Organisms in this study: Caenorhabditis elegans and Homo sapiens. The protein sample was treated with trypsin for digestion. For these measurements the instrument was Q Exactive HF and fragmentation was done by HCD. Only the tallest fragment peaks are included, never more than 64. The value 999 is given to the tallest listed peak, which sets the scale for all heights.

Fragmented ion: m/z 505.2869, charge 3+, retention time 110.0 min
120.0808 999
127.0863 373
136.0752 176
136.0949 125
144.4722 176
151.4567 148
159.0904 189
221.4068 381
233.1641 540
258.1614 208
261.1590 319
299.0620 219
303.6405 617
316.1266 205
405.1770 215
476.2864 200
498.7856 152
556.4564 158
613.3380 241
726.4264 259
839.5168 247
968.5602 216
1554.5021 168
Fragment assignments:
120.0808	F immonium
159.0904	W immonium
233.1641	a2
261.1590	b2
476.2864	y4
613.3380	y5
726.4264	y6
839.5168	y7
968.5602	y8
Best match: LFVWEILHSTIR
Estimated probability: 99%
Chemical formula: C73H112N18O17 | Calculated mass: 1512.8453 Da | Matched intensity: 49% | Residues the ladder does not order: L1-F2, V3-W4, S9-R12